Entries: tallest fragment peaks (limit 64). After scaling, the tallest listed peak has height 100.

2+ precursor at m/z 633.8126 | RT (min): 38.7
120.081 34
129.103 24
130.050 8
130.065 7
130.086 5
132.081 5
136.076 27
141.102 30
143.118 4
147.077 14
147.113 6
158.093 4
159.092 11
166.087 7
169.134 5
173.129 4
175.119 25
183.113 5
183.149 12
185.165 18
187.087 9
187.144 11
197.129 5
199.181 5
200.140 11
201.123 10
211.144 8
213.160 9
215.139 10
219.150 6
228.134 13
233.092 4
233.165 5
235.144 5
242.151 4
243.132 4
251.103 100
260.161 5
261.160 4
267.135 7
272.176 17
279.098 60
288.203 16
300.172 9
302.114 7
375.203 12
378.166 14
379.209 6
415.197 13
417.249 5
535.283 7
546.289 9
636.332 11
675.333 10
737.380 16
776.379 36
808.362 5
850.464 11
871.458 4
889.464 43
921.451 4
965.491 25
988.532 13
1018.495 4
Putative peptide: DYVLTEEELR
Posterior probability: 99%
Backbone bonds with an ion: 8 of 9
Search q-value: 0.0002
Protein match: Enoyl-[acyl-carrier-protein] reductase, mitochondrial (Mecr, Q9DCS3)
Position in protein: 234-243
Taxon: Mus musculus
Precursor neutral mass: 1265.611 Da
Cleavage: one end was not made by the enzyme
Annotated peaks: immonium Y (136.076), y1-NH3 (158.093), y1 (175.119), int. VL-CO (185.165), int. LT-CO (187.144), int. LT-H2O (197.129), int. VL (213.160), int. LT (215.139), int. EL (243.132), a2 (251.103), b2 (279.098), y2 (288.203), b3 (378.166), y3 (417.249), y4 (546.289), y5 (675.333), y6 (776.379), y7-H2O (871.458), y7 (889.464), y8 (988.532)

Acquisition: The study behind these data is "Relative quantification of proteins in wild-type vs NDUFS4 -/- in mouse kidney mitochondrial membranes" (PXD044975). Sampled organism(s): Mus musculus. Experimental condition: material: kidney mitochondrial membranes; genotype: wild type; health: healthy; time: age 4-5 weeks. Protease: trypsin. How were the spectra acquired? On Q Exactive HF, using HCD.